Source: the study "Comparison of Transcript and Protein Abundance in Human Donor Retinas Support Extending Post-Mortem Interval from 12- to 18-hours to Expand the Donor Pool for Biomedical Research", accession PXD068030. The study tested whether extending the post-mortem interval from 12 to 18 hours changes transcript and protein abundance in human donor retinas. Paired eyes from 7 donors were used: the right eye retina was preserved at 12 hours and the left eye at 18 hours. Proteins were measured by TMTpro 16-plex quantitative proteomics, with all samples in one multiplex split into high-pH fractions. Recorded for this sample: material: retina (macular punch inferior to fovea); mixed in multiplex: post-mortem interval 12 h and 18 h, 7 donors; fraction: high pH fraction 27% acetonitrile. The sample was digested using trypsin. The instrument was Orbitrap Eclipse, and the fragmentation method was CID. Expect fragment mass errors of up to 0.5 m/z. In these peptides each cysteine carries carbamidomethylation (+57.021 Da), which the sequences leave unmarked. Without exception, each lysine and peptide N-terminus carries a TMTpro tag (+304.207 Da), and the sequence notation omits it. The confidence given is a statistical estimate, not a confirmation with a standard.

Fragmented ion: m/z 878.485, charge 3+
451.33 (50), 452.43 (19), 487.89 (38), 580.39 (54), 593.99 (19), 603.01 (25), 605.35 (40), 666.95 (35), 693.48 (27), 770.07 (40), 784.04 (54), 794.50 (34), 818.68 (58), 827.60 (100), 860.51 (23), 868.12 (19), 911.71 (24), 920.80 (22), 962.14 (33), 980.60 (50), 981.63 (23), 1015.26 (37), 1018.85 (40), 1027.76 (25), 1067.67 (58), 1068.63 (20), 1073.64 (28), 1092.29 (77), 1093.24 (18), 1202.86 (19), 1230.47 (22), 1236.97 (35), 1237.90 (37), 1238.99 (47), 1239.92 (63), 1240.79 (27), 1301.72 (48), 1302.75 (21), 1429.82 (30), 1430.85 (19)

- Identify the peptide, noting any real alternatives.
  GQDLGQAVLDAGHSVSTLEK
Estimated probability: 99%

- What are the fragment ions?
  - 827.60: b14++
- 1092.29: b19++
- 818.68: b14-H2O++
- 1067.67: y7
- 784.04: b13++
- 580.39: y2
- 980.60: y6
- 451.33: y1
- 1301.72: b10
- 605.35: b3
- 1015.26: y17++
- 666.95: y10++
- 794.50: y4
- 962.14: b17-H2O++
- 1429.82: b12
- 1073.64: b8
- 693.48: y3
- 603.01: y8++
- 1027.76: b18++
- 911.71: b16-H2O++
- 981.63: y6 iso1
- 920.80: b16++
- 1302.75: b10 iso1
- 1068.63: y7 iso1
- 868.12: b15-H2O++
- 593.99: b9++ or y8-H2O++
- 1430.85: b12 iso1
- 452.43: y1 iso1

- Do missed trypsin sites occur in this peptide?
  No missed cleavages.

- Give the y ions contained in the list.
  y1, y2, y3, y4, y6, y7, y8, y10 and y17.

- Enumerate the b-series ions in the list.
  b3, b8, b10, b12, b13, b14, b16, b18 and b19.